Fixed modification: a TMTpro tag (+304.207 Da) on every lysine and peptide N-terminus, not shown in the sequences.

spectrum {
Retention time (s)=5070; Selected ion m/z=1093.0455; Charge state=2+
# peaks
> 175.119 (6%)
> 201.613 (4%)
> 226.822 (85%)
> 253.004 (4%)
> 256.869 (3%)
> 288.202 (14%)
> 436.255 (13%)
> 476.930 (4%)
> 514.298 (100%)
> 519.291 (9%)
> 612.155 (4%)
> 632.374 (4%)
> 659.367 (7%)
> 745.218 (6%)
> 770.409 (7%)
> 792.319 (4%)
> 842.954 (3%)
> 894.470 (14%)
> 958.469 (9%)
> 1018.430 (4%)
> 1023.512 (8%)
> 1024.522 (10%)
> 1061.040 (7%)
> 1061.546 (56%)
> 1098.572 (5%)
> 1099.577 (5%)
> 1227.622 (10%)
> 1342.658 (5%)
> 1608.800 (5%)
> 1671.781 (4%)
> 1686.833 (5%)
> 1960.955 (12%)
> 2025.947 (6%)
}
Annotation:
514.298 → y4
894.470 → b5-CH4SO
288.202 → y2
436.255 → b1
1227.622 → y11
1024.522 → b6-CH4SO M+1
958.469 → b5
519.291 → b2-CH4SO
1023.512 → b6-CH4SO
1061.040 → parent-CH4SO^2+
175.119 → y1
1099.577 → y10 M+1
1342.658 → y12
1098.572 → y10
1671.781 → b12
632.374 → b3-CH4SO
Candidate sequences:
  MM(+15.99)LFDEPTSALDPELR (0.85)
  M(+15.99)MLFDEPTSALDPELR (0.05)
Too few site-determining ions to place the modification firmly.
Modified residues: oxidation on M2; Mass error: -0.1 ppm; Matched intensity: 50%; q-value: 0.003; Observed mass: 2184.076 Da

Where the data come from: Digestion protease: trypsin. The instrument in this experiment was Orbitrap Fusion Lumos.